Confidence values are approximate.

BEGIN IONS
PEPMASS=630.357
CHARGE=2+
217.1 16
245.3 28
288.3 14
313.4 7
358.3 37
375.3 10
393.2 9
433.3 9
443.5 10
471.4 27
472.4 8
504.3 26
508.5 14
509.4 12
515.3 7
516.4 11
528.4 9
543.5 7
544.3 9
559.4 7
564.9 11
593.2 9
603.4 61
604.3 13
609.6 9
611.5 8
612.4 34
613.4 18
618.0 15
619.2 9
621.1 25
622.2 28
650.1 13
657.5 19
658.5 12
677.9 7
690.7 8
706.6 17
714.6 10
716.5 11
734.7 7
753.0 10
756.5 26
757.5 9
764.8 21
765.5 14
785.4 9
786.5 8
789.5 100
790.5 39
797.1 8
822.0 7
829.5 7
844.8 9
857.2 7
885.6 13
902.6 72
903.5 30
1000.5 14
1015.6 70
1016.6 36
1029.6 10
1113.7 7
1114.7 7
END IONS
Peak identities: 375.3 = y3, 504.3 = y4, 603.4 = y5, 789.5 = y6, 902.6 = y7, 1015.6 = y8, 508.5 = y8++, 245.3 = b2, 358.3 = b3, 471.4 = b4, 657.5 = b5, 756.5 = b6, 885.6 = b7, 1113.7 = b9, 217.1 = a2, 472.4 = b4 13C, 604.3 = y5 13C, 757.5 = b6 13C, 790.5 = y6 13C, 903.5 = y7 13C, 1016.6 = y8 13C
Assignment: LMILWVEVEK 99%
Intensity explained: 57% | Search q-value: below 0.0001 | Precursor neutral mass: 1258.699 Da

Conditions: Organisms in this study: Bathymodiolus thermophilus and Bathymodiolus azoricus. Sample conditions: material: gill tissue. Proteins were digested with trypsin. Fragment m/z values are accurate only to about 0.5.